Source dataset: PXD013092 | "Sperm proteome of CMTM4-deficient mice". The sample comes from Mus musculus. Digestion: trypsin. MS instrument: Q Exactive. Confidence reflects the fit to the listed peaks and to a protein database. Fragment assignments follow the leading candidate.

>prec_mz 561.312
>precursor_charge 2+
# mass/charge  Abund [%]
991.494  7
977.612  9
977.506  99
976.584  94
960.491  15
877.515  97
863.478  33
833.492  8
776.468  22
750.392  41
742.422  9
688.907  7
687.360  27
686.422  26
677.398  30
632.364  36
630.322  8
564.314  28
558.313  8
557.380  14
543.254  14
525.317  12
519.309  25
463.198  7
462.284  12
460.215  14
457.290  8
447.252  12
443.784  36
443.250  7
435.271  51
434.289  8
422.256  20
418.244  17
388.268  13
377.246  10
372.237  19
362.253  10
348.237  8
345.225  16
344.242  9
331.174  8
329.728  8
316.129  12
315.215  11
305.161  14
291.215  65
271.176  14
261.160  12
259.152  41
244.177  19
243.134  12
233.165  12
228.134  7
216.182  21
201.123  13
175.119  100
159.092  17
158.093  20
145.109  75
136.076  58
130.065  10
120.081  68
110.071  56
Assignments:
* 120.081 = F immonium
* 145.109 = cleaved tag
* 158.093 = y1-NH3
* 159.092 = W immonium
* 175.119 = y1
* 259.152 = b1
* 271.176 = y2-NH3
* 344.242 = a2
* 372.237 = b2
* 418.244 = y3-NH3
* 435.271 = y3
* 463.198 = internal-WEF
* 558.313 = b3
* 564.314 = y4
* 687.360 = b4
* 750.392 = y5
* 863.478 = y6
First choice: (itraq4)-NIWEFLR
Chance of being right: 0.99
Molecular formula: C51[13C]3H80N13[15N]O12
Explained intensity: 36%
Bonds covered: 5 of 6
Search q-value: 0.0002
Protein match: FAD synthase (Flad1, Q8R123)
Protein positions: 429-435
Organism: Mus musculus
Precursor neutral mass: 1120.609 Da